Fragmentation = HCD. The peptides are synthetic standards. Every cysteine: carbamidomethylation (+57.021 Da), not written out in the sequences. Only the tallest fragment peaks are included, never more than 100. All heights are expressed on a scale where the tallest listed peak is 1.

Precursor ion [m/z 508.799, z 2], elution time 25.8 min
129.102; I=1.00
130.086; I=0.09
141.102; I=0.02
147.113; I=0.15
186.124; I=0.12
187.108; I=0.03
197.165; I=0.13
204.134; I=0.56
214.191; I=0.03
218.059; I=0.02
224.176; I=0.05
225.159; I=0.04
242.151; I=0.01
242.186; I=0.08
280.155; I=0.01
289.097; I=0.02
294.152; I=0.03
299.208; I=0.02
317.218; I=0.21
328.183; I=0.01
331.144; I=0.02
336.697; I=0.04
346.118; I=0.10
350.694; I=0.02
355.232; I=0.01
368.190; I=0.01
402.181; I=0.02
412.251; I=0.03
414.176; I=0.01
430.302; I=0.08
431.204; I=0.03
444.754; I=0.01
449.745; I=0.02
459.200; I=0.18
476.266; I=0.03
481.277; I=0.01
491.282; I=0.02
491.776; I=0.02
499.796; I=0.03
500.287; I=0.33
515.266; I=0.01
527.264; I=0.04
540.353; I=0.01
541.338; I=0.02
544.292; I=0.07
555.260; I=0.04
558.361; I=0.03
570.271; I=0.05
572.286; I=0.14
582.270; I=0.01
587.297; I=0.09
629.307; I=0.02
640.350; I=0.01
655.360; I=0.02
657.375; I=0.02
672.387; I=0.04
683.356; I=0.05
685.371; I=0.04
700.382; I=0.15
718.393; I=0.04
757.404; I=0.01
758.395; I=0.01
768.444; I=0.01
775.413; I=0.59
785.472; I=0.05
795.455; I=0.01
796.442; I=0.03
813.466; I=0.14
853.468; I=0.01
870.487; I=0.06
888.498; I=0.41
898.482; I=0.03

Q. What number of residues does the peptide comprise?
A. Number of residues: 9.

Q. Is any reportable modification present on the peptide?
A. No modifications to list.

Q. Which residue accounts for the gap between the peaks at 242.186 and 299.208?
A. The gap amounts to 57.022; the matching residue is glycine (G) at residue mass 57.021.

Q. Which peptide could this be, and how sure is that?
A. KLGCQLLGK
Estimated confidence: 0.99

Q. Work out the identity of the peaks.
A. y1-H2O 129.10 | y1-NH3 130.09 | y1 147.11 | y2-H2O 186.12 | y2-NH3 187.11 | y2 204.13 | a2 214.19 | int GC 218.06 | b2-H2O 224.18 | b2-NH3 225.16 | int QL 242.15 | b2 242.19 | int CQ 289.10 | b5(2+) 294.15 | b3 299.21 | y3 317.22 | int LGC 331.14 | int GCQ 346.12 | b6(2+) 350.69 | int QLL 355.23 | int CQL 402.18 | y4 430.30 | y8(2+) 444.75 | int LGCQ 459.20 | parent-H2O(2+) 499.80 | parent-NH3(2+) 500.29 | int CQLL 515.27 | y5-NH3 541.34 | y5 558.36 | b5-NH3 570.27 | b5 587.30 | a6 672.39 | b6-NH3 683.36 | b6 700.38 | y6 718.39 | y7 775.41 | a7 785.47 | b7-H2O 795.46 | b7-NH3 796.44 | b7 813.47 | b8-NH3 853.47 | b8 870.49 | y8 888.50

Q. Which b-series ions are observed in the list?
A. b2, b3, b5, b6, b7 and b8.